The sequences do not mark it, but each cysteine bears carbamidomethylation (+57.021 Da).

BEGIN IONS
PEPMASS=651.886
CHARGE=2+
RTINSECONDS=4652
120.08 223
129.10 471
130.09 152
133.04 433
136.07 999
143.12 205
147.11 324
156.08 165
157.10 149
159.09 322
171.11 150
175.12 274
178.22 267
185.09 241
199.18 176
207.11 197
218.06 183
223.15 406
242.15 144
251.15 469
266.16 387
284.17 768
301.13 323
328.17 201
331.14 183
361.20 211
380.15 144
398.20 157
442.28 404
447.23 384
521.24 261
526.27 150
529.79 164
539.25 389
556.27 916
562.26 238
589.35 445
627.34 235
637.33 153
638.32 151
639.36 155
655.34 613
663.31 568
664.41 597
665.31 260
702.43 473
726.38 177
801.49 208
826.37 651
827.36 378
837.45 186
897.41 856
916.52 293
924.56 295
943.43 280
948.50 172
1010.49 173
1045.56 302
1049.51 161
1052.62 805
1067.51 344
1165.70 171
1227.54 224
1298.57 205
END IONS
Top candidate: HLQFIPVVPPR [almost certain, 99%]
Backbone bonds with an ion: 6 of 10
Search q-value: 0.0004
Protein: Dystroglycan 1 (DAG1, Q14118)
Organism: Homo sapiens
Stretches of unproven order: P6-P10
Peaks accounted for:
immonium F: 120.08
y1: 175.12
a2: 223.15
b2: 251.15
b3-H2O: 361.20
b4: 526.27
b5: 639.36
y6: 664.41
y8: 924.56
y9: 1052.62
y10: 1165.70

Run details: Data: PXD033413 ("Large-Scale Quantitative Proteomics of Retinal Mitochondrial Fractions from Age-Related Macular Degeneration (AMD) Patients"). Organism of origin: Homo sapiens. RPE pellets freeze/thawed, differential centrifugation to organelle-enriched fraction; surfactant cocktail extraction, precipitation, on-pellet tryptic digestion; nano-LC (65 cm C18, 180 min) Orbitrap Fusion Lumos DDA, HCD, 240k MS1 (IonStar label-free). Experimental condition: material: retinal pigment epithelium, organelle-enriched fraction; clinical group: no AMD (Minnesota Grading System stage 1). Enzyme used for proteolysis: trypsin. The spectra were recorded on Orbitrap Fusion Lumos.